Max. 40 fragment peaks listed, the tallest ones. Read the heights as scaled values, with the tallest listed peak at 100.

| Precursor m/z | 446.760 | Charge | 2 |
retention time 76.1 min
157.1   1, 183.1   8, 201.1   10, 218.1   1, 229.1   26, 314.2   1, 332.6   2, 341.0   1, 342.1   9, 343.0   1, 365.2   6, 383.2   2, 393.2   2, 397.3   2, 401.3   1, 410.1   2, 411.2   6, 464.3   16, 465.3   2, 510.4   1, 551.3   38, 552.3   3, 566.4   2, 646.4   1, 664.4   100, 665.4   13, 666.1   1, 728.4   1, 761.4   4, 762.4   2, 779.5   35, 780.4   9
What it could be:
#1 IDLSVFAK [secure, 99%]
Modified residues: none; Elemental formula: C42H69N9O12; Monoisotopic mass: 891.5066 Da; Explained intensity: 90%; From protein: Surface lipoprotein (p65, Q5ZZN0); Protein positions: 376-383; Species: Mesomycoplasma hyopneumoniae; Residues whose order the peaks leave open: A7-K8
Fragment assignments: a2 or y2-17 at 201.1; y2 at 218.1; b2 at 229.1; y6^2 at 332.6; b3 at 342.1; y3 at 365.2; b4-18 at 411.2; y4 at 464.3; y4 isotope at 465.3; y5 at 551.3; y5 isotope at 552.3; y6 at 664.4; y6 isotope at 665.4; y7-18 at 761.4; y7 at 779.5; y7 isotope at 780.4

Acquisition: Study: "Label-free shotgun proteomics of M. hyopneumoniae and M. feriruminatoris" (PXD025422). Species in the dataset: Mesomycoplasma hyopneumoniae 232 and Mycoplasma feriruminatoris. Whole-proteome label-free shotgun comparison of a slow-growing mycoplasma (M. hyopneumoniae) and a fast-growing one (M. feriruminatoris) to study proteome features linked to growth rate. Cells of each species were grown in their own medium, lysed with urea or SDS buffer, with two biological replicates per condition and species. Sample details: strain: 232; material: cells; medium: Hayflick medium without glucose with 0.5% sodium pyruvate; time: 48 h growth. Digestion was done with trypsin. Which instrument and fragmentation? LTQ Orbitrap Velos and CID. Fragment tolerance: 0.5 m/z.